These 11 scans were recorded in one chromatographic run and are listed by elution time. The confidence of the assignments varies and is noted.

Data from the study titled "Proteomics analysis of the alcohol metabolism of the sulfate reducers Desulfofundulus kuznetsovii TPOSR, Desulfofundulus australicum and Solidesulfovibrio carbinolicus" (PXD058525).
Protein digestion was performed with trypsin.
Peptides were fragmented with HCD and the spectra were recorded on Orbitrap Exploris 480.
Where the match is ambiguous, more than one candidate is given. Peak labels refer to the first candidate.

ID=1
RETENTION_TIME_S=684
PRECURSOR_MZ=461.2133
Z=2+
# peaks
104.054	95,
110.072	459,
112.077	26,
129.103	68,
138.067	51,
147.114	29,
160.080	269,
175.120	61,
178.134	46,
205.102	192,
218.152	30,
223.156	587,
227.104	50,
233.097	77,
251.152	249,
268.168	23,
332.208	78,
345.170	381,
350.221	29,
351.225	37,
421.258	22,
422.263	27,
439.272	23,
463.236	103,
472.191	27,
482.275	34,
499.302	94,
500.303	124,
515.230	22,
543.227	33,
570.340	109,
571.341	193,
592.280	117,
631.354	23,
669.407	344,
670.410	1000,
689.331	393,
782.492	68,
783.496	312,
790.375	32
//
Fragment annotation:
- 147.114: y1
- 218.152: y2
- 463.236: y4
- 592.280: y5
- 689.331: y6
- 345.170: y6^2+
- 790.375: y7
- 233.097: b2
- 129.103: y1-18
- 205.102: a2
- 472.191: int PEMN
- 543.227: int PEMNA
- 104.054: Imm-M
Leading candidate: MTPEMNAK [99%]
Protein: 4Fe-4S ferredoxin (C3Y92_18550, A0A4P6HSM4)
Probable co-eluting peptide: HIVAPVAGR/2 at m/z 460.28, with y1 175.120, b2 251.152, b3 350.221, b4 421.258, y5 499.302, y6 570.340, y7 669.407, y8 782.492

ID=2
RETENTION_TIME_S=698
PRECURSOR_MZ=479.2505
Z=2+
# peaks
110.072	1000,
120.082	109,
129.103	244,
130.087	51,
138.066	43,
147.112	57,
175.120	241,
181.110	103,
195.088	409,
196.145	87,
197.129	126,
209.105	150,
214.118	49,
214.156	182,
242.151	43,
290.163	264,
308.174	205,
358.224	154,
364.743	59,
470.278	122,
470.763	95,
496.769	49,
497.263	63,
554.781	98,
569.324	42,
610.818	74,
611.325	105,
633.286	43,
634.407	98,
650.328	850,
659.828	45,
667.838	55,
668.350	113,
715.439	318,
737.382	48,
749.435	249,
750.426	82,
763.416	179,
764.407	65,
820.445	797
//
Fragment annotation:
- 175.120: y1
- 650.328: y5
- 763.416: y6
- 195.088: b2
- 308.174: b3
- 290.163: b3-18
- 110.072: Imm-H
Leading candidate: HGLPYSQR [99%]
Protein: FAD-dependent oxidoreductase (C3Y92_03775, A0A4P6HYJ1)

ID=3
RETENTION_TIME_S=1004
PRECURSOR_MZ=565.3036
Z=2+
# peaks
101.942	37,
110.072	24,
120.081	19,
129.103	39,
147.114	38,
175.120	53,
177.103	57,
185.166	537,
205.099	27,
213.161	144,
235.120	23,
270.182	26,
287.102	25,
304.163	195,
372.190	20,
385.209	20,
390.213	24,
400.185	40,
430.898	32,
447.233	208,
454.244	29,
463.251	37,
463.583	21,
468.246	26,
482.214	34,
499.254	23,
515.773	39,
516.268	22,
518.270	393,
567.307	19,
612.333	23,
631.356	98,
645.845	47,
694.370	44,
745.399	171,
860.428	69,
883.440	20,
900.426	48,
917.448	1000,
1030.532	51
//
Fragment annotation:
- 175.120: y1
- 390.213: y4
- 447.233: y5
- 518.270: y6
- 631.356: y7
- 745.399: y8
- 860.428: y9
- 917.448: y10
- 1030.532: y11
- 515.773: y11^2+
- 213.161: b2
- 270.182: b3
- 385.209: b4
- 499.254: b5
- 612.333: b6
- 900.426: y10-17
- 185.166: a2
- 287.102: int GDN
- 400.185: int IGDN
Leading candidate: VIGDNLAGGASR [99%]
Protein: Pyridine nucleotide-disulfide oxidoreductase (C3Y92_14575, A0A4P6HMG7)

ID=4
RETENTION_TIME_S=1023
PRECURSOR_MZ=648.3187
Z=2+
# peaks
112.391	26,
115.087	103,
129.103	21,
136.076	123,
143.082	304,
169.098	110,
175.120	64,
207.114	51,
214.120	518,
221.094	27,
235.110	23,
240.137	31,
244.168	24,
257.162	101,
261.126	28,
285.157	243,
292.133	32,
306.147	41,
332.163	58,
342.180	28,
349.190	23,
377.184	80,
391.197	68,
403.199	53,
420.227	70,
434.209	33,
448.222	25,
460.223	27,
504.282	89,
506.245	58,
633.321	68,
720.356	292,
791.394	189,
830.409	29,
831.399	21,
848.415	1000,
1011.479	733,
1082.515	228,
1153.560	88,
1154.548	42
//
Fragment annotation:
- 175.120: y1
- 391.197: y3
- 504.282: y4
- 633.321: y5
- 720.356: y6
- 791.394: y7
- 848.415: y8
- 1011.479: y9
- 506.245: y9^2+
- 1082.515: y10
- 1153.560: y11
- 143.082: b2
- 214.120: b3
- 285.157: b4
- 448.222: b5
- 830.409: y8-18
- 115.087: a2
- 257.162: a4
- 420.227: a5
- 207.114: int AY-28
- 221.094: int YG
- 235.110: int AY
- 292.133: int AYG
- 306.147: int AAY
- 377.184: int AAAY
- 136.076: Imm-Y
Leading candidate: AAAAYGASEISER [99%]
Protein: CTP synthase (pyrG, A0A4P6HL46)

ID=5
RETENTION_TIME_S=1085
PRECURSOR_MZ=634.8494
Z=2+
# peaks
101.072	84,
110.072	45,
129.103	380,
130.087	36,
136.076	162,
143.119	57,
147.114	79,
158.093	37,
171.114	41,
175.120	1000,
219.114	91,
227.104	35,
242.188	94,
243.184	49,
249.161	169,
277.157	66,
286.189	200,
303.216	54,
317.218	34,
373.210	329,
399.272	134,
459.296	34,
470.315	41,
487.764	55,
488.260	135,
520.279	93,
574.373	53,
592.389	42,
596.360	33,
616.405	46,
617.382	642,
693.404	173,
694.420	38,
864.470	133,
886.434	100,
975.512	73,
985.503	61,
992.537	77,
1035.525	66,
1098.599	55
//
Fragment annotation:
- 147.114: y1
- 886.434: y8
- 985.503: y9
- 171.114: b2
- 129.103: y1-18
- 130.087: y1-17
- 143.119: a2
- 110.072: Imm-H
Leading candidate: AVIVDEIGTHSK [90%]
Protein: Heterodisulfide reductase subunit E (C3Y92_17690, A0A4P6HNY6)

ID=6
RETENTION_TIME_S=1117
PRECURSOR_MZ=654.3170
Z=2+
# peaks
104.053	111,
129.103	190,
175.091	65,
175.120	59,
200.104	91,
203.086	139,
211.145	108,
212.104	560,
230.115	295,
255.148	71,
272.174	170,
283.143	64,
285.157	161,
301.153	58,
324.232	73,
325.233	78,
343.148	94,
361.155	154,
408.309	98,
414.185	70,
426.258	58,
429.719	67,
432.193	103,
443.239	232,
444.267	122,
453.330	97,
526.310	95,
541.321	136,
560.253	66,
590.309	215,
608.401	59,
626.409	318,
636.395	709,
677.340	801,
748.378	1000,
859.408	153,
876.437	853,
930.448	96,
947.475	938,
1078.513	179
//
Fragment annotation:
- 175.120: y1
- 272.174: y2
- 443.239: y4
- 590.309: y5
- 677.340: y6
- 748.378: y7
- 876.437: y8
- 947.475: y9
- 1078.513: y10
- 230.115: b3
- 361.155: b4
- 432.193: b5
- 560.253: b6
- 255.148: y2-17
- 859.408: y8-17
- 429.719: y8-18^2+
- 930.448: y9-17
- 212.104: b3-18
- 343.148: b4-18
- 414.185: b5-18
- 175.091: int AM-28
- 200.104: int AQ
- 203.086: int AM
- 104.053: Imm-M
Leading candidate: ASAMAQASFGNPR [99%]
Protein: Pyruvate carboxylase (C3Y92_12890, A0A4P6HN69)

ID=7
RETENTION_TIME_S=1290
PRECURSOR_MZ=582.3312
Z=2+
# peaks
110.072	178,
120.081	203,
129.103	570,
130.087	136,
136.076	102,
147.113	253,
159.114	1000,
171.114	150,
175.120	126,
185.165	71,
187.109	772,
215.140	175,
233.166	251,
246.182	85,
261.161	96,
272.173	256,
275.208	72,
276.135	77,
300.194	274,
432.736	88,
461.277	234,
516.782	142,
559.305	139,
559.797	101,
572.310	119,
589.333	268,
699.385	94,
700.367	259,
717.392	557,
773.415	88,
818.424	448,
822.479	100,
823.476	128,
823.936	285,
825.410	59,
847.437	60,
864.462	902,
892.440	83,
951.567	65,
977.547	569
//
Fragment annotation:
- 147.113: y1
- 246.182: y2
- 461.277: y4
- 589.333: y5
- 717.392: y6
- 864.462: y7
- 432.736: y7^2+
- 977.547: y8
- 187.109: b2
- 300.194: b3
- 129.103: y1-18
- 130.087: y1-17
- 572.310: y5-17
- 699.385: y6-18
- 700.367: y6-17
- 847.437: y7-17
- 159.114: a2
- 233.166: int LF-28
- 261.161: int LF
- 276.135: int FQ
- 120.081: Imm-F
Leading candidate: SVLFQQSQVK [99%]
Protein: Tryptophan--tRNA ligase (trpS, A0A4P6HIJ7)

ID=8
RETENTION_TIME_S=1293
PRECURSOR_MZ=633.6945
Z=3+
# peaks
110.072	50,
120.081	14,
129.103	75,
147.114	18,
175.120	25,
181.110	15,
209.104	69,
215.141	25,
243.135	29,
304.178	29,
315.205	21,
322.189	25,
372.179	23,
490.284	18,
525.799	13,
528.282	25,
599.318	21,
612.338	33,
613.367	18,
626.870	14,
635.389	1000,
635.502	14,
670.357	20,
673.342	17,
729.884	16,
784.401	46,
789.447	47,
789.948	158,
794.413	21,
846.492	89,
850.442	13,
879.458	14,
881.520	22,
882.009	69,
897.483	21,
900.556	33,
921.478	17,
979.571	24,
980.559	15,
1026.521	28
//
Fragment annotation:
- 175.120: y1
- 789.447: y14^2+
- 209.104: b2
- 322.189: b3
- 490.284: b5
- 304.178: b3-18
- 181.110: a2
- 110.072: Imm-H
Leading candidate: HALPAAVVRPENLEQVR [90%]
Protein: FAD/FMN-containing dehydrogenase (C3Y92_16720, A0A4P6HTL0)

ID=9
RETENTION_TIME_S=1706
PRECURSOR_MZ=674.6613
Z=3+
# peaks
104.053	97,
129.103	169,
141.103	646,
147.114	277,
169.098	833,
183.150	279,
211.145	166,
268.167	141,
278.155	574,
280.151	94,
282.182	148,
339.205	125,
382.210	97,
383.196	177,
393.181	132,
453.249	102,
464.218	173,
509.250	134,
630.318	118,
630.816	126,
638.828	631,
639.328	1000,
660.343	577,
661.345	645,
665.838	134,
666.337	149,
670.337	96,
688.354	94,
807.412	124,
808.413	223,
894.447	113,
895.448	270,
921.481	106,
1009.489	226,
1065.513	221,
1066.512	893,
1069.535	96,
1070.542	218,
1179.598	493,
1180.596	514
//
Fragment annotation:
- 509.250: y4
- 921.481: y8
Leading candidate: SDRPTGDDGTVGELLGYNR [60%]; something else [40%]
Probable co-eluting peptide: APLGNSFPVADMK/2 at m/z 673.85, with y1 147.114, b2 169.098, y2 278.155, b3 282.182, b4 339.205, y3 393.181, b5 453.249, y4 464.218, y6 660.343, y7 807.412, b11 1069.535

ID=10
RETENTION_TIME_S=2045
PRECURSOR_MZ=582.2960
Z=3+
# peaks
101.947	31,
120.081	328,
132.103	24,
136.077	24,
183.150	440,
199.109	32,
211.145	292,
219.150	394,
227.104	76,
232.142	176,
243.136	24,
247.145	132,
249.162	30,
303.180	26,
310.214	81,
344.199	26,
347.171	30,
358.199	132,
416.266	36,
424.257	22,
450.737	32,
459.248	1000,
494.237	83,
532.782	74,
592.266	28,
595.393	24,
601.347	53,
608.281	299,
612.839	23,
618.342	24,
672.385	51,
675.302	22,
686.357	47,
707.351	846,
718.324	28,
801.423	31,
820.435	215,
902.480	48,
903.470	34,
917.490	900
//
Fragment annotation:
- 232.142: y2
- 303.180: y3
- 416.266: y4
- 601.347: y6
- 672.385: y7
- 801.423: y8
- 902.480: y9
- 612.839: y13-18^2+
Leading candidate: GMDQAVAAVTEANALAGR [90%]
Protein: Methyl-accepting chemotaxis protein (C3Y92_13485, A0A4P6HPY8)
Probable co-eluting peptide: VFPIVNFDGR/2 at m/z 582.32, with b2 247.145, b3 344.199, y3 347.171, y4 494.237, y5 608.281, y6 707.351, y7 820.435, y8 917.490

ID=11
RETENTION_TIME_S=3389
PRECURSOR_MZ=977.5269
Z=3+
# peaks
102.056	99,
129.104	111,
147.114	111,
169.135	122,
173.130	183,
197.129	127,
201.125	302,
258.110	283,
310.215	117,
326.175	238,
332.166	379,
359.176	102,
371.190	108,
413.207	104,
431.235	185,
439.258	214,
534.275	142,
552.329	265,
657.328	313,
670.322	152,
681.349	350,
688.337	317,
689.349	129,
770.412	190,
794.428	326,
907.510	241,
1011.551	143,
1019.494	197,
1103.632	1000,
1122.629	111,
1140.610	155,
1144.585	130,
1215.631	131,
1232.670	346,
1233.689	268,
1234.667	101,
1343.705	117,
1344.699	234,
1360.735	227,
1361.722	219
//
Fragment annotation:
- 147.114: y1
- 534.275: y5
- 681.349: y6
- 794.428: y7
- 907.510: y8
- 1103.632: y10
- 552.329: y10^2+
- 1232.670: y11
- 1360.735: y12
- 201.125: b2
- 332.166: b3
- 431.235: b4
- 688.337: b6
- 1019.494: b9
- 1215.631: b11
- 129.104: y1-18
- 1343.705: y12-17
- 670.322: b6-18
- 173.130: a2
- 169.135: int PV-28
- 197.129: int PV
- 258.110: int QE
- 310.215: int PVL
- 326.175: int PVE
- 359.176: int MVQ
- 413.207: int SPVE
- 439.258: int PVEL
- 657.328: int PFSPVE
- 102.056: Imm-E
Leading candidate: TVMVQEPFSPVELLQEPVLLFQGMAK [99%]
Protein: Sensory/regulatory protein RpfC (C3Y92_04155, A0A4P6HHJ7)